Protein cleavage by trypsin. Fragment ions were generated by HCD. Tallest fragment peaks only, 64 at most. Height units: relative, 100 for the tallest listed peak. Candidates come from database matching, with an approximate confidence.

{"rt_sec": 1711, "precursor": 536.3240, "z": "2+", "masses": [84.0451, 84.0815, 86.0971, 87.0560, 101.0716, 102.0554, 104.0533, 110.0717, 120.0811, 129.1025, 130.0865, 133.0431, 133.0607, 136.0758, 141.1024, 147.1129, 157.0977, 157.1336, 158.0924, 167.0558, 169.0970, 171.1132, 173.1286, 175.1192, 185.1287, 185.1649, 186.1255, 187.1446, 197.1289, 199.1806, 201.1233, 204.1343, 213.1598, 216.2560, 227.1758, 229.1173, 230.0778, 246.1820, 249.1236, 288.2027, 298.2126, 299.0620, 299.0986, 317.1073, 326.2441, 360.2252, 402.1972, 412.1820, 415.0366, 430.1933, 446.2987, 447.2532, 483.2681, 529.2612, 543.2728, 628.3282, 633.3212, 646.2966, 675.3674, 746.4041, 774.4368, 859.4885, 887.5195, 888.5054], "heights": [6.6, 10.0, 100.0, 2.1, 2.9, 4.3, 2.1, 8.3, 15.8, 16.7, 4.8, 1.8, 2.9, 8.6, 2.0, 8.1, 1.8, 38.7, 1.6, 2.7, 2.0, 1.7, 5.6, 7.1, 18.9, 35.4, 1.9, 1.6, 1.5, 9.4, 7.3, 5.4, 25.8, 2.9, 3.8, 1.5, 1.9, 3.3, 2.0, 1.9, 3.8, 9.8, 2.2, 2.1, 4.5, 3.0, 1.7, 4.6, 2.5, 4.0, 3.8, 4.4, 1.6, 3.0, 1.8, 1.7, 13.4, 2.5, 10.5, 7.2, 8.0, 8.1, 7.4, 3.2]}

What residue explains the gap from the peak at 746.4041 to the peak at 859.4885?
With a residue mass of 113.0841, leucine or isoleucine (L/I) matches the gap of 113.0844.

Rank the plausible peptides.
IVLLGESGVGK
Probability correct: 0.99
Close rivals: nothing close

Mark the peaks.
84.0451 is imm(E-H2O); 84.0815 is imm(K-NH3); 86.0971 is imm(L/I); 102.0554 is imm(E); 129.1025 is y1-H2O; 130.0865 is y1-NH3; 147.1129 is y1; 157.0977 is internal GV; 171.1132 is internal LG; 185.1649 is a2; 186.1255 is y2-H2O; 199.1806 is internal LL-CO; 204.1343 is y2; 213.1598 is b2; 227.1758 is internal LL; 326.2441 is b3; 360.2252 is y4; 447.2532 is y5; 633.3212 is y7; 746.4041 is y8; 859.4885 is y9

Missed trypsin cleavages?
There are none.